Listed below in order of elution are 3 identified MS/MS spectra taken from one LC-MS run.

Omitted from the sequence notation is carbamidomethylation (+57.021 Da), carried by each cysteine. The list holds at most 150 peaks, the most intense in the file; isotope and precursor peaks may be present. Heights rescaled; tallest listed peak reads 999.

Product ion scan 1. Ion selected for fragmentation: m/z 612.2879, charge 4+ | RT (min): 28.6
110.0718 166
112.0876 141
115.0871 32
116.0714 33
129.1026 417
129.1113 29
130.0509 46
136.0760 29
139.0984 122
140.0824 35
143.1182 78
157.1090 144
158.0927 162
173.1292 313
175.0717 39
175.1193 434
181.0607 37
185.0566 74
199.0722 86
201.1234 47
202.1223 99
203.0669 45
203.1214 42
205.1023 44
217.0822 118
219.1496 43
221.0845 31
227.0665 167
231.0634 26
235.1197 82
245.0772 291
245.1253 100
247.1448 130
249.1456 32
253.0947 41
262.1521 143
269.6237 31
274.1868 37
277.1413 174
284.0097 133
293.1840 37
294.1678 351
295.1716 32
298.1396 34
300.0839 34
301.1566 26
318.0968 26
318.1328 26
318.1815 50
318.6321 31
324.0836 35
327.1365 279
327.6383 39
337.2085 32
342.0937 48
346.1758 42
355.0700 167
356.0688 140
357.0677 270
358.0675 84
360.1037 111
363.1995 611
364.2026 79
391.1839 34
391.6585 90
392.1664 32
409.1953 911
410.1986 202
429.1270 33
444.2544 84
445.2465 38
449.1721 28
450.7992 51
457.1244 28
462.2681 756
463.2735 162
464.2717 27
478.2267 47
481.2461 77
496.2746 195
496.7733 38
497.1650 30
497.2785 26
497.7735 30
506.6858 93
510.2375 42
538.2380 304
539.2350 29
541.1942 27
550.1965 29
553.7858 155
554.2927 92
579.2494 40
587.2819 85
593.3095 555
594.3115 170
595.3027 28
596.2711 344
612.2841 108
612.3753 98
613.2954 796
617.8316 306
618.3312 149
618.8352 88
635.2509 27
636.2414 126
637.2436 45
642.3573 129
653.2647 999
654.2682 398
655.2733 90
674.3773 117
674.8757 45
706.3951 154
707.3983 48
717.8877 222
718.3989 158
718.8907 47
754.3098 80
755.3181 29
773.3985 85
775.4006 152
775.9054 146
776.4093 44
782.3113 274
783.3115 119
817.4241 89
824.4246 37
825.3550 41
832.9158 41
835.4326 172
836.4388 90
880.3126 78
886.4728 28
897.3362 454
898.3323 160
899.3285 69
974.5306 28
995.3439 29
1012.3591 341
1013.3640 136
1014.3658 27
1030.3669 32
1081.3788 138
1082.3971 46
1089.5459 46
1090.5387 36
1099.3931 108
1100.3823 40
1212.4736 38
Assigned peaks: 175.1193 (y1), 262.1521 (y2), 363.1995 (y3), 462.2681 (y4), 593.3095 (y5), 706.3951 (y6), 835.4326 (y7), 496.2746 (y8 2+), 553.7858 (y9 2+), 617.8316 (y10 2+), 674.3773 (y11 2+), 717.8877 (y12 2+), 775.4006 (y13 2+), 832.9158 (y14 2+), 510.2375 (y17 4+), 294.1678 (b2), 409.1953 (b3), 205.1023 (b3 2+), 538.2380 (b4), 269.6237 (b4 2+), 653.2647 (b5), 327.1365 (b5 2+), 782.3113 (b6), 391.6585 (b6 2+), 897.3362 (b7), 449.1721 (b7 2+), 1012.3591 (b8), 506.6858 (b8 2+), 1099.3931 (b9), 550.1965 (b9 2+), 1212.4736 (b10), 157.1090 (y1-H2O), 158.0927 (y1-NH3), 245.1253 (y2-NH3), 346.1758 (y3-NH3), 444.2544 (y4-H2O), 445.2465 (y4-NH3), 817.4241 (y7-H2O), 1089.5459 (y9-NH3), 277.1413 (b2-NH3), 391.1839 (b3-H2O), 392.1664 (b3-NH3), 635.2509 (b5-H2O), 636.2414 (b5-NH3), 318.1328 (b5-H2O 2+), 880.3126 (b7-NH3), 995.3439 (b8-NH3), 1081.3788 (b9-H2O), 541.1942 (b9-H2O 2+), 129.1113 (a1), 754.3098 (a6), 612.2841 (p 4+), 173.1292 (internal SL-CO), 175.0717 (internal DS-CO), 185.0566 (internal DS-H2O), 201.1234 (internal SL), 203.0669 (internal DS), 217.0822 (internal DE-CO), 227.0665 (internal DE-H2O), 231.0634 (internal DD), 245.0772 (internal DE), 253.0947 (internal HD), 300.0839 (internal DDS-H2O), 318.0968 (internal DDS), 342.0937 (internal DED-H2O), 360.1037 (internal DED), 497.1650 (internal HDED), 110.0718 (imm(H)), 112.0876 (imm(R-NH3)), 295.1716 (b2 13C), 327.6383 (b5 2+ 13C), 364.2026 (y3 13C), 410.1986 (b3 13C), 463.2735 (y4 13C), 496.7733 (y8 2+ 13C), 497.2785 (y8 2+ 13C2), 554.2927 (y9 2+ 13C), 594.3115 (y5 13C), 618.3312 (y10 2+ 13C), 618.8352 (y10 2+ 13C2), 637.2436 (b5-NH3 13C), 654.2682 (b5 13C), 655.2733 (b5 13C2), 674.8757 (y11 2+ 13C), 707.3983 (y6 13C), 755.3181 (a6 13C), 775.9054 (y13 2+ 13C), 776.4093 (y13 2+ 13C2), 783.3115 (b6 13C), 836.4388 (y7 13C), 898.3323 (b7 13C), 899.3285 (b7 13C2), 1013.3640 (b8 13C), 1014.3658 (b8 13C2)
Top candidate: RHDEDEDDSLKDRELMVTSR - very high
Precursor error: +1.4 ppm
Bonds covered: 18 of 19
Organism: Homo sapiens
Order not fixed by the main ion series: R1-H2

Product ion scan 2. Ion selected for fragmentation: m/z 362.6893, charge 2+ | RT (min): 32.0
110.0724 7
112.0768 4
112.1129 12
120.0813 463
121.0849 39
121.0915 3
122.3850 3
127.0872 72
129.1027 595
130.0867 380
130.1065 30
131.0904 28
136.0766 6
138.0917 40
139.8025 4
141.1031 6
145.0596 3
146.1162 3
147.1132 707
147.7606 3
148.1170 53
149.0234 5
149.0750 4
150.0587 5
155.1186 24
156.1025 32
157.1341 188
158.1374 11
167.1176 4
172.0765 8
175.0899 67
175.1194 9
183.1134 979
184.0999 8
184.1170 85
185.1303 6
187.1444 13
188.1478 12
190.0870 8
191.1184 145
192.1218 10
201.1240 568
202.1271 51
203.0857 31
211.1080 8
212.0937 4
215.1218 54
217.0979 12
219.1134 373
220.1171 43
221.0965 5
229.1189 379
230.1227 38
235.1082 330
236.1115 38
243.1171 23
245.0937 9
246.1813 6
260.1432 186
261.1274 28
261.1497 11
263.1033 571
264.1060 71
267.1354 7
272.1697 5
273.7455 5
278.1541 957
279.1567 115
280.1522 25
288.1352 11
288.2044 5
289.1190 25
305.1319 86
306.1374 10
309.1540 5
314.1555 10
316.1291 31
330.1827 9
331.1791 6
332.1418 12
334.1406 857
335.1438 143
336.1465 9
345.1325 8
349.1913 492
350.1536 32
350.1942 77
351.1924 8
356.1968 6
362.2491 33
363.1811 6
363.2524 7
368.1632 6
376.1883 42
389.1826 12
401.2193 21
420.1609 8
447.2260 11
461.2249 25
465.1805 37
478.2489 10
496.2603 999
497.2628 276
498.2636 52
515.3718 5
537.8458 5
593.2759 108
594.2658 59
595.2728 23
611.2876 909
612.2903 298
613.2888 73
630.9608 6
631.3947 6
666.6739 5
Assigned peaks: 147.1132 (y1), 278.1541 (y2), 349.1913 (y3), 496.2603 (y4), 611.2876 (y5), 229.1189 (b2), 376.1883 (b3), 447.2260 (b4), 129.1027 (y1-H2O), 130.0867 (y1-NH3), 260.1432 (y2-H2O), 261.1274 (y2-NH3), 331.1791 (y3-H2O), 478.2489 (y4-H2O), 593.2759 (y5-H2O), 594.2658 (y5-NH3), 211.1080 (b2-H2O), 201.1240 (a2), 175.0899 (internal AM-CO), 191.1184 (internal FA-CO), 203.0857 (internal AM), 219.1134 (internal FA), 235.1082 (internal DF-CO), 263.1033 (internal DF), 334.1406 (internal DFA), 350.1536 (internal FAM), 465.1805 (internal DFAM), 120.0813 (imm(F)), 121.0849 (imm(F) 13C), 130.1065 (y1-H2O 13C), 131.0904 (y1-NH3 13C), 148.1170 (y1 13C), 192.1218 (internal FA-CO 13C), 202.1271 (a2 13C), 220.1171 (internal FA 13C), 230.1227 (b2 13C), 236.1115 (internal DF-CO 13C), 261.1497 (y2-H2O 13C), 264.1060 (internal DF 13C), 279.1567 (y2 13C), 335.1438 (internal DFA 13C), 336.1465 (internal DFA 13C2), 350.1942 (y3 13C), 497.2628 (y4 13C), 498.2636 (y4 13C2), 595.2728 (y5-NH3 13C), 612.2903 (y5 13C), 613.2888 (y5 13C2)
Top candidate: LDFAMK - very high
Precursor error: +2.1 ppm
Bonds covered: 5 of 5
Order not fixed by the main ion series: none

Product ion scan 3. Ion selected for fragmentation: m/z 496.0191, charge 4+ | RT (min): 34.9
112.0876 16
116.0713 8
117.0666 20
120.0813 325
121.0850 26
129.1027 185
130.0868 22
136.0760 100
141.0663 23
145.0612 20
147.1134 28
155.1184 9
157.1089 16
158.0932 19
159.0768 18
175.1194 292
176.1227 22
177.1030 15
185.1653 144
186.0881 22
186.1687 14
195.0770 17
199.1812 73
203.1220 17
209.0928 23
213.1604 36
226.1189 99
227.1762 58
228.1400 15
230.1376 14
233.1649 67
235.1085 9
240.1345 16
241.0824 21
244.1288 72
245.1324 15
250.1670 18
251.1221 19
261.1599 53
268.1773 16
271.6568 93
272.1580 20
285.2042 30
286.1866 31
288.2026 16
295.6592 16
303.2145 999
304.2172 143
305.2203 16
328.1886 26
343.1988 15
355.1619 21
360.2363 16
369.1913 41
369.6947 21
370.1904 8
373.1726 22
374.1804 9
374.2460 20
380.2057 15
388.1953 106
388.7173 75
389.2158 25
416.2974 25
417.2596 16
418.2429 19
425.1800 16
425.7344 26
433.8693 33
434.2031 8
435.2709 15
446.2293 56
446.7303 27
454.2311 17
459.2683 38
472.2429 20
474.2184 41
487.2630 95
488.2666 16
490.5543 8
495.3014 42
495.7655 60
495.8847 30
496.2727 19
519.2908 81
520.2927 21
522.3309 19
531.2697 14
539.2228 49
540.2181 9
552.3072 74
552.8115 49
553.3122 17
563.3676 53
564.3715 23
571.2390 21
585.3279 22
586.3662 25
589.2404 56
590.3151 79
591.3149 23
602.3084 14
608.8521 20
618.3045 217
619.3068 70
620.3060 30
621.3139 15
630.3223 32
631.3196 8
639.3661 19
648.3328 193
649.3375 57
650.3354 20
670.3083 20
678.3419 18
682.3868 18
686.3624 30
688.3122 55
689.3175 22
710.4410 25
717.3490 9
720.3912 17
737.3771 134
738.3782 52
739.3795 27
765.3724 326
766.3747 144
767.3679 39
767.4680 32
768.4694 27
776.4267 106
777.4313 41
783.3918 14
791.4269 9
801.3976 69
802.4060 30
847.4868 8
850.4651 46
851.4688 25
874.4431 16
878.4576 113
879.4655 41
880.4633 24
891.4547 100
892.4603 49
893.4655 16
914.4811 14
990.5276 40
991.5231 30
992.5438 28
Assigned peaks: 175.1194 (y1), 303.2145 (y2), 418.2429 (y3), 519.2908 (y4), 648.3328 (y5), 776.4267 (y6), 388.7173 (y6 2+), 891.4547 (y7), 446.2293 (y7 2+), 990.5276 (y8), 552.3072 (y9 2+), 608.8521 (y10 2+), 682.3868 (y11 2+), 145.0612 (b2), 388.1953 (b4), 487.2630 (b5), 618.3045 (b6), 765.3724 (b7), 878.4576 (b8), 157.1089 (y1-H2O), 158.0932 (y1-NH3), 285.2042 (y2-H2O), 286.1866 (y2-NH3), 630.3223 (y5-H2O), 380.2057 (y6-NH3 2+), 186.0881 (b4-NH3 2+), 117.0666 (a2), 459.2683 (a5), 737.3771 (a7), 850.4651 (a8), 185.1653 (internal LV-CO), 199.1812 (internal LL-CO), 213.1604 (internal LV), 227.1762 (internal LL), 233.1649 (internal FL-CO), 244.1288 (internal DK), 261.1599 (internal FL), 328.1886 (internal LVD), 343.1988 (internal VDK), 355.1619 (internal DKE-H2O), 373.1726 (internal DKE), 374.2460 (internal FLL), 472.2429 (internal VDKE), 474.2184 (internal DKET), 112.0876 (imm(R-NH3)), 120.0813 (imm(F)), 121.0850 (imm(F) 13C), 176.1227 (y1 13C), 186.1687 (internal LV-CO 13C), 245.1324 (internal DK 13C), 304.2172 (y2 13C), 305.2203 (y2 13C2), 389.2158 (y6 2+ 13C), 446.7303 (y7 2+ 13C), 488.2666 (b5 13C), 520.2927 (y4 13C), 552.8115 (y9 2+ 13C), 553.3122 (y9 2+ 13C2), 619.3068 (b6 13C), 620.3060 (b6 13C2), 621.3139 (b6 13C3), 631.3196 (y5-H2O 13C), 649.3375 (y5 13C), 650.3354 (y5 13C2), 738.3782 (a7 13C), 739.3795 (a7 13C2), 766.3747 (b7 13C), 777.4313 (y6 13C), 851.4688 (a8 13C), 879.4655 (b8 13C), 880.4633 (b8 13C2), 892.4603 (y7 13C), 893.4655 (y7 13C2), 991.5231 (y8 13C)
Top candidate: SGSRVMFLLVDKETDKR - very high
Precursor error: +0.5 ppm
Bonds covered: 14 of 16
Order not fixed by the main ion series: S1-G2, S3-R4

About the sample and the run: Material from Homo sapiens was analysed. Protease: trypsin. Frag. method: HCD.